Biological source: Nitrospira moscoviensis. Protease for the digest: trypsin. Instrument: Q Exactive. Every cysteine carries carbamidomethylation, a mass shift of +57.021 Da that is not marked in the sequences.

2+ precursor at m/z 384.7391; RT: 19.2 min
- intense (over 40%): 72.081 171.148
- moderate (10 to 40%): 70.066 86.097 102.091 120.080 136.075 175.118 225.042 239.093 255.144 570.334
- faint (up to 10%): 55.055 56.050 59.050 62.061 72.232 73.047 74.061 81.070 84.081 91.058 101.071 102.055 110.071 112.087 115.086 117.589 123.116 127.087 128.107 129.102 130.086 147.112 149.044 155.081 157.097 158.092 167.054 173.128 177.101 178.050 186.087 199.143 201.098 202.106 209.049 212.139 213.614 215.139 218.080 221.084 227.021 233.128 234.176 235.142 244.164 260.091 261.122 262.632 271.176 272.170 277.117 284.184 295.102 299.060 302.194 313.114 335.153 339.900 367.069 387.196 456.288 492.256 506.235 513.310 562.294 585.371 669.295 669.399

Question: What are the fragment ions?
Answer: 70.066 immonium P | 72.081 immonium V | 86.097 immonium L/I | 112.087 immonium R-NH3 | 129.102 int. VG-CO | 157.097 int. VG | 158.092 y(1)-NH3 | 171.148 a(2) | 175.118 y(1) | 186.087 int. GGA | 199.143 b(2) | 255.144 y(2)-NH3 | 272.170 y(2) | 456.288 y(4) | 513.310 y(5) | 570.334 y(6) | 669.399 y(7)

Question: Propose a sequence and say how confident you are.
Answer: VVGGAIPR
Probability: 99%